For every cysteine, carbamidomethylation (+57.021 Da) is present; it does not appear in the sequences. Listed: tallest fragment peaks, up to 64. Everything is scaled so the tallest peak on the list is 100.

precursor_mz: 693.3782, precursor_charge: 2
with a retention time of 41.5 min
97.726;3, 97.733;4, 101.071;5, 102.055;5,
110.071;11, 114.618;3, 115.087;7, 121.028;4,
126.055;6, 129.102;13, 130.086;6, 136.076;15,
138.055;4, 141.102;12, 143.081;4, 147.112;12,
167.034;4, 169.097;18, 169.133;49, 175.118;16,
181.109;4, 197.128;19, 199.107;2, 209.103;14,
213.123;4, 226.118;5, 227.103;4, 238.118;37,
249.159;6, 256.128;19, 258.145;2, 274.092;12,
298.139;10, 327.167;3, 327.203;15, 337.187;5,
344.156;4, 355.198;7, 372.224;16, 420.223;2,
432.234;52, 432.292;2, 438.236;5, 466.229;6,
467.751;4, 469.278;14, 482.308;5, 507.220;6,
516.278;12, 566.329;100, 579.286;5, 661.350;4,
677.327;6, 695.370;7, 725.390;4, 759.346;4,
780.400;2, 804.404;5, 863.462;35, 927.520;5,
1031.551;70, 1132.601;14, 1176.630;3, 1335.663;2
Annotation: 147.11 -> y1 +K, 372.22 -> y3 +PQ, 469.28 -> y4 +P, 566.33 -> y5 +P, 695.37 -> y6 +E, 863.46 -> y8 +PA, 432.23 -> y8 2+, 467.75 -> y9 2+ +A, 1031.55 -> y10 +P, 516.28 -> y10 2+, 256.13 -> b3 +ASP, 355.20 -> b4 +V, 129.10 -> y1-H2O, 130.09 -> y1-NH3, 258.15 -> y2-NH3, 238.12 -> b3-H2O, 337.19 -> b4-H2O, 327.20 -> a4, 141.10 -> int PA-CO, 169.10 -> int PA, 169.13 -> int PV-CO, 197.13 -> int PV, 199.11 -> int EP-CO, 226.12 -> int PQ, 227.10 -> int EP, 298.14 -> int PAE, 420.22 -> int PPPQ, 466.23 -> int PAPAE, 101.07 -> imm. Q, 102.06 -> imm. E
Ranked matches:
1. ASPVPAPAEPPPQK [confident]
Modified residues: none
Theoretical neutral mass: 1384.7351 Da
Precursor mass error: +4.9 ppm
Intensity explained: 74%
Backbone bonds with an ion: 9 of 13
Stretches of unproven order: A1-P3, P7-A8, P12-Q13

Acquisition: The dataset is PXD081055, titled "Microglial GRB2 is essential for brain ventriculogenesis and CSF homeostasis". Sample: Mus musculus. Sample conditions: material: whole brain; genotype: wild type (Grb2 fl/fl control). Digestion: trypsin. Acquired on Q Exactive Plus with HCD.